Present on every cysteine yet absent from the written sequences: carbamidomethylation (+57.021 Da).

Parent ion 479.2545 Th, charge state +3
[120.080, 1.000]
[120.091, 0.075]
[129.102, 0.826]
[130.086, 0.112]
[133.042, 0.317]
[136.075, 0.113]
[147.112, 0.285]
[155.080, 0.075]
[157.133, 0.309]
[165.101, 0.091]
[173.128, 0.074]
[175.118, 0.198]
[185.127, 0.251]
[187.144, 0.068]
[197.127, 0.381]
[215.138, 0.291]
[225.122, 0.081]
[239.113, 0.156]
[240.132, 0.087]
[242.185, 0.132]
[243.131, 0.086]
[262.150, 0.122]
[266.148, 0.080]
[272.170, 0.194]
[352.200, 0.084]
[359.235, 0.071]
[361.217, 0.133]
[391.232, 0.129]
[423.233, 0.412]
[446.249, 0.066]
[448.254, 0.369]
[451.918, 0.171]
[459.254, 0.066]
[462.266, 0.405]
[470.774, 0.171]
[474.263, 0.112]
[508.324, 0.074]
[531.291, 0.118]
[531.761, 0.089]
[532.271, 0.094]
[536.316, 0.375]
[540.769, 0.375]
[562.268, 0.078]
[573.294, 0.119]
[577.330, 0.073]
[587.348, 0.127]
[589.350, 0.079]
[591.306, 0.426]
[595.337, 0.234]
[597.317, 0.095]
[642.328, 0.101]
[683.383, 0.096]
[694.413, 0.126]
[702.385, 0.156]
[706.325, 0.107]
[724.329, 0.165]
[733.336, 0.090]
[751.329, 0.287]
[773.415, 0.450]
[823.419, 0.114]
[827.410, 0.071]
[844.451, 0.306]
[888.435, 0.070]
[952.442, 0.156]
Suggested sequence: ELIKEVEM[+15.9949]GPFK (confident, 99%)
Modified residues: oxidation on M8 | Formula: C65H106N14O20S | Calculated mass: 1434.7429 Da | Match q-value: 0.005 | Residues the ladder does not order: E1-L2, E5-V6, E7-M8, P10-F11
Assigned peaks: 120.080 imm F, 129.102 y1-H2O, 130.086 y1-NH3, 147.112 y1, 215.138 a2, 225.122 b2-H2O, 243.131 b2, 391.232 y3, 448.254 y4, 531.291 y5-CH4SO, 531.761 y9-H2O^2+, 540.769 y9^2+, 595.337 b5-H2O, 597.317 y10^2+, 694.413 b6-H2O, 706.325 y6-H2O, 724.329 y6, 952.442 y8

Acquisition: The sample under study is from Caenorhabditis elegans. Conditions of this sample: material: embryos; treatment: heat stress (26 °C); extract: GFP-Trap immunoprecipitation. Digestion enzyme: trypsin. Mass spectrometer: Orbitrap Exploris 480. Fragmentation method: HCD.